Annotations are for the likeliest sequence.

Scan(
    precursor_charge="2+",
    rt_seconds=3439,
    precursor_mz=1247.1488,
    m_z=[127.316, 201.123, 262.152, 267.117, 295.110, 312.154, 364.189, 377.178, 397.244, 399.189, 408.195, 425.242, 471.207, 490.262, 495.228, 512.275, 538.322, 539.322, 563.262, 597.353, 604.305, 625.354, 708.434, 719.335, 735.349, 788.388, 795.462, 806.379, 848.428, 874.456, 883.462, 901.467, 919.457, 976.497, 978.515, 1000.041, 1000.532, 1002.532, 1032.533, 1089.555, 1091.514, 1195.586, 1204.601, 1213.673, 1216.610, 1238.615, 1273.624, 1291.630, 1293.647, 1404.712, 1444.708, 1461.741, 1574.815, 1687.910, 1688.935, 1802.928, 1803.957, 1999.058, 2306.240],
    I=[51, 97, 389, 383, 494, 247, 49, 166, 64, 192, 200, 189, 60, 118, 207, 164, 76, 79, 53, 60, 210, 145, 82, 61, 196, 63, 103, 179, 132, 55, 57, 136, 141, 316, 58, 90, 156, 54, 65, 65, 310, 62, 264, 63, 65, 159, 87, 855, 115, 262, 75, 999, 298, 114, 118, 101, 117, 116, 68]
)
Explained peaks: int(IS) = 201.123, y2 = 262.152, a2 = 267.117, b2 = 295.110, int(PVD) = 312.154, int(YIS) = 364.189, y3 = 377.178, int(ISPV) = 397.244, int(SPVD) = 399.189, b3 = 408.195, int(PVDL) = 425.242, y4 = 490.262, b4 = 495.228, int(PVDLL) = 538.322, y5 = 604.305, y6 = 735.349, b7 = 806.379, y7 = 848.428, b8 = 919.457, y8 = 976.497, y18²⁺ = 1000.041, b9 = 1032.533, b10 = 1089.555, y9 = 1091.514, y10 = 1204.601, precursor-NH3²⁺ = 1238.615, y11-H2O = 1273.624, y11 = 1291.630, y12 = 1404.712, y13-NH3 = 1444.708, y13 = 1461.741, y14 = 1574.815, y15 = 1687.910, y16 = 1802.928, y18 = 1999.058
Best candidate: MYISPVDLLGISLDQLMNLDSR (prob. 99%)
PTMs: none; Elemental formula: C109H181N27O35S2; Monoisotopic mass: 2492.2655 Da; Share of listed intensity explained: 79%; Bonds covered: 18 of 21; Protein match: Uncharacterized protein (Celly_2123, F0REW9); Position in protein: 1-22; Observed mass: 2492.283 Da; Residues the ladder does not order: M1-Y2, P5-V6, S21-R22

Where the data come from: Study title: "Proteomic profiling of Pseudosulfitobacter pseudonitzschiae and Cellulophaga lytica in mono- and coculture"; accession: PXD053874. Species listed for the study: Cellulophaga lytica and Pseudosulfitobacter pseudonitzschiae. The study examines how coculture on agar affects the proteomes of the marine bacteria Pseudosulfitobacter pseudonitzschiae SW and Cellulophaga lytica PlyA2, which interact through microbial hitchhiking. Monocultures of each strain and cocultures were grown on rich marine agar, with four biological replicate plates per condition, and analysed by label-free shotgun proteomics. Experimental condition: material: cells from agar colonies; medium: RMAR agar (1.2% agar). Proteins were digested with trypsin. Instrument used: Orbitrap Exploris 480. Fragmentation used: HCD.